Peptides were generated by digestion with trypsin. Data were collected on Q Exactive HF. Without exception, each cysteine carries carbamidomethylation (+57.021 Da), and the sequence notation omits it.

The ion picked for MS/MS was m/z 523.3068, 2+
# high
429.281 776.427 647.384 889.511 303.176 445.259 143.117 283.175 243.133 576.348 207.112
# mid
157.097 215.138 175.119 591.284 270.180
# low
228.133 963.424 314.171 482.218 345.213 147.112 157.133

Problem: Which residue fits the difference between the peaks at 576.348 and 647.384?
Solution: The difference is 71.036, which corresponds to alanine (A), residue mass 71.037.

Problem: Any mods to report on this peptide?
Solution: Nope.

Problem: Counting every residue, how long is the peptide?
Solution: Length: 10 residues.

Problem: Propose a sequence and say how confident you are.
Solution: GVLEAFPGKK [almost certain]

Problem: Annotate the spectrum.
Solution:
- y1, 147.112
- b2, 157.097
- int LE-CO, 215.138
- int LE, 243.133
- b3, 270.180
- int PGK, 283.175
- int LEA, 314.171
- y4, 429.281
- y8++, 445.259
- y5, 576.348
- y6, 647.384
- y7, 776.427
- y8, 889.511

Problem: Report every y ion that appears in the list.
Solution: y1, y4, y5, y6, y7 and y8.

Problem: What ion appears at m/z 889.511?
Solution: What appears at m/z 889.511 is y8, namely the last 8 residues (LEAFPGKK), charge 1+.

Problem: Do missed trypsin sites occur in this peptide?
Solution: Count: 1. Location: after K9.